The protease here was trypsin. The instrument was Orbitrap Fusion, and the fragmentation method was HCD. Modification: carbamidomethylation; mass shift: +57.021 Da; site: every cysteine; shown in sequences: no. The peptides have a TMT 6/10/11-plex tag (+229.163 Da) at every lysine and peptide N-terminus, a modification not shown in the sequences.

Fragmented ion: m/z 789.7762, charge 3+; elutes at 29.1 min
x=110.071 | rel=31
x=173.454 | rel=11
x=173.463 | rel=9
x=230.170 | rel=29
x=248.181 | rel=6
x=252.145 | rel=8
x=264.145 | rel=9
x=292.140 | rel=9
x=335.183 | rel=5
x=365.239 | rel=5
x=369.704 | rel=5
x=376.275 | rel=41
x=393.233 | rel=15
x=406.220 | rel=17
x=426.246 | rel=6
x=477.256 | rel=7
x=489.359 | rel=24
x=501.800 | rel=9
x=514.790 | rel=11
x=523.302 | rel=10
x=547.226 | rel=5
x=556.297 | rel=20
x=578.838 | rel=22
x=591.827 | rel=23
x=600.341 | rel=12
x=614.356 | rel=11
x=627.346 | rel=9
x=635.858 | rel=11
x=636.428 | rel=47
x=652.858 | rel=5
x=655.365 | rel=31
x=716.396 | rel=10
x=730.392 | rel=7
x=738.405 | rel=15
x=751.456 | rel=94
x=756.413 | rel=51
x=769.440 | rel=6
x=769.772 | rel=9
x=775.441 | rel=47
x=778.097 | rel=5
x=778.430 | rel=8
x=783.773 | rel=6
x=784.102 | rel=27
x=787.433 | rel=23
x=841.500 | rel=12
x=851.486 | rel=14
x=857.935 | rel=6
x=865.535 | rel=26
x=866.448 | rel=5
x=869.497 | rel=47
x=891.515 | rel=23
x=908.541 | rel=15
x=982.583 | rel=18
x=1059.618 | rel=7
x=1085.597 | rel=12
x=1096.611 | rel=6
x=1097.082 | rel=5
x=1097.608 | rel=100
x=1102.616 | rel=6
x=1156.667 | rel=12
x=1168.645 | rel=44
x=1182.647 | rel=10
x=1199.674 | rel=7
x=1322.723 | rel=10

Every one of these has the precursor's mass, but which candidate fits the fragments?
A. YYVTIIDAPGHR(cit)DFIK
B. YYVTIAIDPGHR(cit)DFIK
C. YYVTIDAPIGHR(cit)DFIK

YYVTIIDAPGHR(cit)DFIK, choice A.

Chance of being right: 90%
Ions assigned: Imm-H (110.071); cleaved tag (230.170); int. PGH (292.140); a1 (365.239); y1 (376.275); b1 (393.233); y2 (489.359); y6-NH3++ (514.790); y6++ (523.302); b2 (556.297); y8-NH3++ (591.827); y8++ (600.341); y9-NH3++ (627.346); y9++ (635.858); y3 (636.428); b3 (655.365); b11++ (730.392); b4-H2O (738.405); y4 (751.456); b4 (756.413); precursor-H2O+++ (783.773); precursor-NH3+++ (784.102); a5 (841.500); b5-H2O (851.486); b13-NH3++ (857.935); b13++ (866.448); b5 (869.497); y5-NH3 (891.515); y5 (908.541); b6 (982.583); y7-NH3 (1085.597); b7 (1097.608); y7 (1102.616); b8 (1168.645); y8-NH3 (1182.647); y8 (1199.674); b10 (1322.723)